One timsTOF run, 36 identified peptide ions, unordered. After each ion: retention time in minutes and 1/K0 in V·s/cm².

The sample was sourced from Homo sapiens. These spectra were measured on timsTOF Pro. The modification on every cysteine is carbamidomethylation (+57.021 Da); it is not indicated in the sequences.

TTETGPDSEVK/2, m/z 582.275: 17.7 min, 1/K0 0.869
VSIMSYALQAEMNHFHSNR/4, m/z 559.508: 67.5 min, 1/K0 0.822
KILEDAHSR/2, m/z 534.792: 2.4 min, 1/K0 0.857
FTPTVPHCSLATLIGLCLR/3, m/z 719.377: 87.6 min, 1/K0 0.942
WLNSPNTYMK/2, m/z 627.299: 47.8 min, 1/K0 0.936
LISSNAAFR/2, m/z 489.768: 34.6 min, 1/K0 0.823
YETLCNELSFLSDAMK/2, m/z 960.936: 92.7 min, 1/K0 1.154
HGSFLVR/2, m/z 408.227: 22.2 min, 1/K0 0.800
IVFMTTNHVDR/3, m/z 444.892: 38.1 min, 1/K0 0.779
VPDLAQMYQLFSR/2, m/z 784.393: 94.2 min, 1/K0 1.035
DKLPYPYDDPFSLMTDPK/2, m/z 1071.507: 83.3 min, 1/K0 1.269
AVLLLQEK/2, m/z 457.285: 45.4 min, 1/K0 0.816
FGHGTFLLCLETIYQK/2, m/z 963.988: 80.2 min, 1/K0 1.173
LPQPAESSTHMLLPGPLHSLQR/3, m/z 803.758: 62.9 min, 1/K0 1.015
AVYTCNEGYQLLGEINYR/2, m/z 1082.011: 74.4 min, 1/K0 1.214
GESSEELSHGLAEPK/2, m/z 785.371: 31.6 min, 1/K0 1.052
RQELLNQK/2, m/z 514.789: 9.9 min, 1/K0 0.844
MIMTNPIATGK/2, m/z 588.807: 47.4 min, 1/K0 0.916
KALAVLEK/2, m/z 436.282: 23.1 min, 1/K0 0.810
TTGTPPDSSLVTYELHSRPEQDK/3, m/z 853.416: 47.0 min, 1/K0 1.013
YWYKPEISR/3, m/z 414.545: 39.6 min, 1/K0 0.814
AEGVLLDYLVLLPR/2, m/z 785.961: 104.8 min, 1/K0 1.054
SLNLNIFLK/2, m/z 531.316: 78.1 min, 1/K0 0.890
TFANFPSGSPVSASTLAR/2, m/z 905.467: 64.8 min, 1/K0 1.135
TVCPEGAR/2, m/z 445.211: 11.6 min, 1/K0 0.765
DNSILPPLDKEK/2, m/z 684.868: 47.1 min, 1/K0 0.992
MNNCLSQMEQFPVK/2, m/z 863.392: 61.0 min, 1/K0 1.120
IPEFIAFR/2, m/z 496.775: 68.9 min, 1/K0 0.841
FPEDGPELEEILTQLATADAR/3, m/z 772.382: 105.5 min, 1/K0 1.013
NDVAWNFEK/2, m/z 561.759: 47.2 min, 1/K0 0.857
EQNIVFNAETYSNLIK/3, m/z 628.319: 77.6 min, 1/K0 0.924
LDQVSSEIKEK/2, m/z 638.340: 25.7 min, 1/K0 0.976
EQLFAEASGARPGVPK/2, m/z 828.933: 44.4 min, 1/K0 1.112
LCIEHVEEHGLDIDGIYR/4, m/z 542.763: 62.4 min, 1/K0 0.878
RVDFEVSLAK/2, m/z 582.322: 45.4 min, 1/K0 0.929
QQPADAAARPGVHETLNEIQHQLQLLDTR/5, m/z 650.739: 74.0 min, 1/K0 0.976